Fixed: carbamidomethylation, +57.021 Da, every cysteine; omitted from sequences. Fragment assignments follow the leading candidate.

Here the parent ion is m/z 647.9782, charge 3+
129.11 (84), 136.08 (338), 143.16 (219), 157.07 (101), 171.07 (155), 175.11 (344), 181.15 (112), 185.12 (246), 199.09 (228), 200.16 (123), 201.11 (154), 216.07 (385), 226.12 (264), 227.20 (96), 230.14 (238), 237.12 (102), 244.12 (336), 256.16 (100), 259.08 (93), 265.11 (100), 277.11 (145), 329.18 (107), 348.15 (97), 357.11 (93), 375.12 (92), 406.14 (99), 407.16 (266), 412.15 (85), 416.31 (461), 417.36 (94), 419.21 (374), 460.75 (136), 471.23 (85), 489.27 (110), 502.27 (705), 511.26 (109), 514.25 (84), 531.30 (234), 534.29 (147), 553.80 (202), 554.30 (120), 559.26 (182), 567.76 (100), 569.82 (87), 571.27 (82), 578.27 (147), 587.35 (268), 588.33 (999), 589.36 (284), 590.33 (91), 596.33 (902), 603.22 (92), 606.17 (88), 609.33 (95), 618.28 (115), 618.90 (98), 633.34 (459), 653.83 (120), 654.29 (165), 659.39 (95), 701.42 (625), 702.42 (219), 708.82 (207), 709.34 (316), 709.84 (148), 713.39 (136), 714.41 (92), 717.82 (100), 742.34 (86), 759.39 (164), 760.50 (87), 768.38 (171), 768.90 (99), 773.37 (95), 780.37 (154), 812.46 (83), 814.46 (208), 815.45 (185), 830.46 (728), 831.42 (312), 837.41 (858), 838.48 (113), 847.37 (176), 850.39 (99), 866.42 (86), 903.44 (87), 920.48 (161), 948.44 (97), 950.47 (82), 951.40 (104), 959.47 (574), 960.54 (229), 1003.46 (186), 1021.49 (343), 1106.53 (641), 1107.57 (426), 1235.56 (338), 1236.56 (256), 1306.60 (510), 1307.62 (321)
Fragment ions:
m/z 175.11: y1+
m/z 416.31: y3+
m/z 531.30: y4+
m/z 588.33: y5+
m/z 701.42: y6+
m/z 830.46: y7+
m/z 959.47: y8+
m/z 1106.53: y9+
m/z 553.80: y9++
m/z 1235.56: y10+
m/z 1306.60: y11+
m/z 654.29: y11++
m/z 717.82: y12++
m/z 768.38: y13++
m/z 850.39: y14++
m/z 244.12: b2+
m/z 407.16: b3+
m/z 157.07: y1-H2O+
m/z 514.25: y4-NH3+
m/z 571.27: y5-NH3+
m/z 812.46: y7-H2O+
m/z 216.07: a2+
m/z 618.28: y10++ or b5-H2O+
m/z 136.08: imm Y
m/z 417.36: y3+ iso1
m/z 589.36: y5+ iso1
m/z 702.42: y6+ iso1
m/z 831.42: y7+ iso1
m/z 960.54: y8+ iso1
m/z 1107.57: y9+ iso1
m/z 1236.56: y10+ iso1
m/z 1307.62: y11+ iso1
Call: NEYTQAEFEEIGDKIR (confidence 99%)
PTMs: none
Elemental formula: C84H128N22O31
Monoisotopic mass: 1940.9116 Da
Share of listed intensity explained: 46%
Bonds covered: 13 of 15
Protein match: 4-hydroxy-3-methylbut-2-en-1-yl diphosphate synthase (ferredoxin) (ispG, Q10W70)

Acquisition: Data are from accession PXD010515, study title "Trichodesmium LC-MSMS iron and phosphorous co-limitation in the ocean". Sample organism: Trichodesmium erythraeum IMS101. Recorded for this sample: strain: IMS101. Enzymatic digestion was performed using trypsin. MS/MS acquired on Orbitrap Fusion. Fragment tolerance: 0.5 m/z.